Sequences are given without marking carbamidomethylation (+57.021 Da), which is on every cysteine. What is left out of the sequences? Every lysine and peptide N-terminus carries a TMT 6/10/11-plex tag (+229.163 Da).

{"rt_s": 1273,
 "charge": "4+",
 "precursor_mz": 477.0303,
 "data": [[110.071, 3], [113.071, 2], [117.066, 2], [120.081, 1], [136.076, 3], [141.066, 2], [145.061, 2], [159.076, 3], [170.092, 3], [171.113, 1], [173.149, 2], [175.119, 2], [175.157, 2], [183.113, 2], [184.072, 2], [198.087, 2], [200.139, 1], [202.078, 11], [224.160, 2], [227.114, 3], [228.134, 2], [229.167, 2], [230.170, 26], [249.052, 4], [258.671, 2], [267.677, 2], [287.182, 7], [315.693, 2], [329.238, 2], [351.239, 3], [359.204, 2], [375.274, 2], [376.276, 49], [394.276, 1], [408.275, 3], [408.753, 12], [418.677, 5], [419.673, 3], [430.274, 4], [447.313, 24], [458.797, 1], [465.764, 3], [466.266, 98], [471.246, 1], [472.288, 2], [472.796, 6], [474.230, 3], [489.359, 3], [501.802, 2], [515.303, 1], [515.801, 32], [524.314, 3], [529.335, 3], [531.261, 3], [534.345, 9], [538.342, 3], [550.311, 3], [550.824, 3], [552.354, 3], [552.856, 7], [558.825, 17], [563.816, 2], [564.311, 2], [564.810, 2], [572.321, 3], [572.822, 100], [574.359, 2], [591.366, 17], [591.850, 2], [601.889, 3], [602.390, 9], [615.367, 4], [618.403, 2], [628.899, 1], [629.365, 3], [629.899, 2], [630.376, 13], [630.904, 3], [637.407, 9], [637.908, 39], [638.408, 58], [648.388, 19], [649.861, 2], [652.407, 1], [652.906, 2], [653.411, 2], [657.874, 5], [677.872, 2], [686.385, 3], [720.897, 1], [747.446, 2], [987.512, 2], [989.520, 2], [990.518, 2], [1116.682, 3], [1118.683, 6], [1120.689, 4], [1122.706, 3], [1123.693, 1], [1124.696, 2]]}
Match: NKDDVNLGGSAK (99%)
Source protein: Metal-dependent hydrolase (EU348_11410, A0A411DN14); Protein positions: 85-96; Order not fixed by the main ion series: N1-K2
Assignments:
- 117.066: internal GS-28
- 141.066: internal SA-18
- 145.061: internal GS
- 159.076: internal SA
- 171.113: internal LG
- 200.139: internal NL-28
- 224.160: y2^2
- 228.134: internal NL
- 230.170: tag ion
- 258.671: y3-18^2
- 267.677: y3^2
- 287.182: y4-18^2
- 315.693: y5-18^2
- 351.239: b2^2
- 376.276: y1
- 408.753: b3^2
- 447.313: y2
- 466.266: b4^2
- 515.801: b5^2
- 534.345: y3
- 563.816: b6-18^2
- 564.311: b6-17^2
- 564.810: b6-17^2 isotope
- 572.822: b6^2
- 591.366: y4
- 629.365: b7^2
- 630.376: y5-18
- 648.388: y5
- 657.874: b8^2
- 677.872: b9-17^2
- 686.385: b9^2
- 720.897: b10-18^2

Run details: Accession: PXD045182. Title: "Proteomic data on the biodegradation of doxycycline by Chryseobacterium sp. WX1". Species of origin: Chryseobacterium sp. P567. Recorded for this sample: strain: WX1; material: cells; time: 24 h; medium: doxycycline degradation medium. Digest: trypsin. The instrument was Orbitrap Exploris 480, and the fragmentation method was HCD.